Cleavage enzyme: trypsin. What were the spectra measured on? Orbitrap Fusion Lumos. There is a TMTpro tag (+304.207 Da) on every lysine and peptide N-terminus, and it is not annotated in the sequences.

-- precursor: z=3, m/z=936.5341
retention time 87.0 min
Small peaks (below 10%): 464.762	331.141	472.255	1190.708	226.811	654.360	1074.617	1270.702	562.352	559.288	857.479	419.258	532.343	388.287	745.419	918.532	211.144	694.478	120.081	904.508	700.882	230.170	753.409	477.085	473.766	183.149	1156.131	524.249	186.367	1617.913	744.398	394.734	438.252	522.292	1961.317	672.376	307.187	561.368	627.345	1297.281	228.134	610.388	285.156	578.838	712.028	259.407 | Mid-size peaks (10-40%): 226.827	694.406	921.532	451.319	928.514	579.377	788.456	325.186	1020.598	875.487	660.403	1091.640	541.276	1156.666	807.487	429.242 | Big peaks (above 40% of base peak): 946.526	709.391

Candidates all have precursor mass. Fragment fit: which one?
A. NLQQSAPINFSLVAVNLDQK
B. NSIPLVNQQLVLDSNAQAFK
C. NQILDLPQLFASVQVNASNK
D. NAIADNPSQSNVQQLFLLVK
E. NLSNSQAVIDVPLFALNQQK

A, which is NLQQSAPINFSLVAVNLDQK.

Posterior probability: 99%
Peak identities:
* 451.32 = y1
* 579.38 = y2
* 694.41 = y3
* 807.49 = y4
* 921.53 = y5
* 1020.60 = y6
* 1091.64 = y7
* 1190.71 = y8
* 1074.62 = y17^2
* 419.26 = b1
* 532.34 = b2
* 660.40 = b3
* 788.46 = b4
* 875.49 = b5
* 946.53 = b6
* 1156.67 = b8
* 1270.70 = b9
* 1617.91 = b12
* 561.37 = y2-18
* 562.35 = y2-17
* 904.51 = y5-17
* 857.48 = b5-18
* 928.51 = b6-18
* 918.53 = a6
* 183.15 = int PI-28
* 211.14 = int PI
* 228.13 = int IN
* 285.16 = int AVN
* 325.19 = int PIN
* 472.26 = int PINF
* 559.29 = int PINFS
* 672.38 = int PINFSL
* 120.08 = Imm-F